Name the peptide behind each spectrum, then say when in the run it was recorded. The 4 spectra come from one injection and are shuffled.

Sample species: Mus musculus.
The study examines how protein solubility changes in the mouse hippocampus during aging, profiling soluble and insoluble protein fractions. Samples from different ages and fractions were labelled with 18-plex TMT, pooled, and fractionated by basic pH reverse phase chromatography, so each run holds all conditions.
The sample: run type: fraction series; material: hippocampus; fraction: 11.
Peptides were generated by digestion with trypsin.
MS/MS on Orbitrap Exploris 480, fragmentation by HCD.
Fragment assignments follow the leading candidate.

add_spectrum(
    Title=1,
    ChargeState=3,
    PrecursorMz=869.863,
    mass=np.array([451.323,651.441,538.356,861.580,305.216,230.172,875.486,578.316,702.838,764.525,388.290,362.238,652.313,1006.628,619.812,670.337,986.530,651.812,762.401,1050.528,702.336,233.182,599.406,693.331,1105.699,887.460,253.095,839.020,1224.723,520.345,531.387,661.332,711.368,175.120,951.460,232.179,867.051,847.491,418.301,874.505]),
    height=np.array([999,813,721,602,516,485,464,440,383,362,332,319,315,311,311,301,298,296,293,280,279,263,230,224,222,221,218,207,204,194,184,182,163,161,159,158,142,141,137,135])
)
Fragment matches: 451.32 (y1 +K[+304.2071]), 651.44 (y3 +SL), 764.53 (y4 +I), 861.58 (y5 +P), 867.05 (y11^2), 362.24 (b1 +[+304.2071]-G), 578.32 (b3 +SE), 762.40 (b5 +PS), 875.49 (b6 +L), 1006.63 (y14-H2O^2), 847.49 (a6), 305.22 (tag ion)
Proposed peptides:
* [+304.2071]-GSEPSLPSPASK[+304.2071]PISLK[+304.2071] | 95%
Elution time: 90.4 minutes

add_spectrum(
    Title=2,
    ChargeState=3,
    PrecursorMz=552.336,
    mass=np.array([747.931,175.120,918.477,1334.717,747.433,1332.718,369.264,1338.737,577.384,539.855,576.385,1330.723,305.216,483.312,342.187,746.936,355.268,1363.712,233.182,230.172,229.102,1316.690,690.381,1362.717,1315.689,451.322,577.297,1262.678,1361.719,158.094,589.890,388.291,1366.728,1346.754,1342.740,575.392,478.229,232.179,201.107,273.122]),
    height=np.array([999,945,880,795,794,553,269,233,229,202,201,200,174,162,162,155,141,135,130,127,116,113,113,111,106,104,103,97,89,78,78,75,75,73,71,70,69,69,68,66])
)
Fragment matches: 175.12 (y1 +R), 478.23 (y4 +TSD), 577.30 (y5 +V), 690.38 (y6 +I), 918.48 (y8 +PM), 369.26 (b1^2 +[+304.2071]-K[+304.2071]), 483.31 (b3^2 +PM), 539.86 (b4^2 +I), 158.09 (y1-NH3), 273.12 (y2-NH3), 342.19 (internal PMI), 305.22 (tag ion)
Proposed peptides:
* [+304.2071]-K[+304.2071]PMIVTSDR | 99%
Elution time: 69.9 minutes

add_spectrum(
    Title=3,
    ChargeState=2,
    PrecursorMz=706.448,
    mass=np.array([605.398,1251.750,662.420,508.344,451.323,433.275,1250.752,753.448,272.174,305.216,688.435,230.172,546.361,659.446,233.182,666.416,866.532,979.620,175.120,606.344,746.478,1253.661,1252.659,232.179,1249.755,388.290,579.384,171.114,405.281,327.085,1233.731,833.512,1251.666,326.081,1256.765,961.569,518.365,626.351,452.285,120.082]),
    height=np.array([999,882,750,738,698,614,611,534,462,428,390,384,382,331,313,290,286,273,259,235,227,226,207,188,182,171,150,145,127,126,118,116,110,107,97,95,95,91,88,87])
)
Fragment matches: 451.32 (y1 +K[+304.2071]), 579.38 (y2 +Q), 666.42 (y3 +S), 753.45 (y4 +S), 866.53 (y5 +L), 979.62 (y6 +L), 433.28 (b1 +[+304.2071]-Q), 546.36 (b2 +L), 659.45 (b3 +L), 746.48 (b4 +S), 833.51 (b5 +S), 961.57 (b6 +Q), 405.28 (a1), 518.37 (a2), 305.22 (tag ion)
Proposed peptides:
* [+304.2071]-QLLSSQK[+304.2071] | 99%
Elution time: 78.9 minutes

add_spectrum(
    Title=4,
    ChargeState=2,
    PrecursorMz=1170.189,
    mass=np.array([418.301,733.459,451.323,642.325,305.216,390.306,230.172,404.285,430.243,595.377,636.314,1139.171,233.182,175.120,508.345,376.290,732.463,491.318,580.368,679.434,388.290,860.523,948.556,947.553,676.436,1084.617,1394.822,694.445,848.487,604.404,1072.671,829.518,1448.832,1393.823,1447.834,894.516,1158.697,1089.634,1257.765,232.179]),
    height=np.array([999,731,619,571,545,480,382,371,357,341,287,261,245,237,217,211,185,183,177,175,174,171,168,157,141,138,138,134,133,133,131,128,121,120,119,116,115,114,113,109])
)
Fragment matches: 451.32 (y1 +K[+304.2071]), 580.37 (y2 +E), 679.43 (y3 +V), 404.29 (b1 +[+304.2071]-V), 491.32 (b2 +S), 604.40 (b3 +L), 732.46 (b4 +Q), 860.52 (b5 +Q), 947.55 (b6 +S), 376.29 (a1), 305.22 (tag ion), 948.56 (b6 13C)
Proposed peptides:
* [+304.2071]-VSLQQSPLVMSSVVEK[+304.2071] | 99%
Elution time: 91.3 minutes